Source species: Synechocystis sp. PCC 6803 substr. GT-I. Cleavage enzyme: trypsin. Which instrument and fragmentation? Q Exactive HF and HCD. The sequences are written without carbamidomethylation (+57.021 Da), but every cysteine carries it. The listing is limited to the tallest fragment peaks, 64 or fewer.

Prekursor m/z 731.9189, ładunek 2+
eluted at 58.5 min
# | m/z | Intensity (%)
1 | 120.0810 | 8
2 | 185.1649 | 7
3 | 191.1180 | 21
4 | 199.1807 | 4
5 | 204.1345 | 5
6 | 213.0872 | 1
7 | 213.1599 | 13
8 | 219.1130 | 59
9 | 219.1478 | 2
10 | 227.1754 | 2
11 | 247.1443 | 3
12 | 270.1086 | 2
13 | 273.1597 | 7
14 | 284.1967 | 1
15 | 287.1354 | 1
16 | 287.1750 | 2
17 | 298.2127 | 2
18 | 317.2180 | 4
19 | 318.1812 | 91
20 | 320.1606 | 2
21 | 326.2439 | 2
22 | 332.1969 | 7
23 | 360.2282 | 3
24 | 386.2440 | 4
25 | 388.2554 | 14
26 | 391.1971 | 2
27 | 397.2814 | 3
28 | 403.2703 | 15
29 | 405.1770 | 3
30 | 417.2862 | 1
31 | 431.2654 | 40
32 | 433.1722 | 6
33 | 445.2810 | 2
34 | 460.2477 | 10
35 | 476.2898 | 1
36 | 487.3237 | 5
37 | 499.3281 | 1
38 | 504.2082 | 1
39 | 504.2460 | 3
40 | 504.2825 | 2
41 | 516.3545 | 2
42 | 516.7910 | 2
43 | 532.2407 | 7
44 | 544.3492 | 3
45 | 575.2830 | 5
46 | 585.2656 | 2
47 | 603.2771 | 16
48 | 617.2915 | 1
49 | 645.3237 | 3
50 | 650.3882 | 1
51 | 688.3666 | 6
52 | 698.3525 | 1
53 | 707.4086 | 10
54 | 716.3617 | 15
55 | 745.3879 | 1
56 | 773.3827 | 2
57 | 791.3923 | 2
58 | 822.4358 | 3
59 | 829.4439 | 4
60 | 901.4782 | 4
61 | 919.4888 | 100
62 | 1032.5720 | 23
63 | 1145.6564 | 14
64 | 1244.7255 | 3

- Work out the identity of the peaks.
  120.0810 = F immonium, 185.1649 = int VI-CO, 191.1180 = a2, 199.1807 = int II-CO, 204.1345 = y2, 213.0872 = int PD, 213.1599 = int VI, 219.1130 = b2, 219.1478 = int FV-CO, 227.1754 = int II, 247.1443 = int FV, 270.1086 = int PDG, 284.1967 = int VAL, 317.2180 = y3, 318.1812 = b3, 320.1606 = int GYV, 326.2439 = int VII, 360.2282 = int FVI, 388.2554 = y4, 391.1971 = int GYVA, 403.2703 = a4, 431.2654 = b4, 433.1722 = int PDGY, 460.2477 = y9++, 487.3237 = y5, 516.3545 = a5, 516.7910 = y10++, 532.2407 = int PDGYV, 544.3492 = b5, 603.2771 = int PDGYVA, 650.3882 = y6, 707.4086 = y7, 822.4358 = y8, 901.4782 = y9-H2O, 919.4888 = y9, 1032.5720 = y10, 1145.6564 = y11, 1244.7255 = y12

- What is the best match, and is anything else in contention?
  AFVIIPDGYVALGK
How sure: very strong

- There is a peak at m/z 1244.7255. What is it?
  m/z 1244.7255 is identified as y12, representing the last 12 residues (VIIPDGYVALGK), charge 1+.

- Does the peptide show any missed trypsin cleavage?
  The peptide contains none.

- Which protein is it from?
  Threonine synthase (thrC, P74193), residues 135 to 148.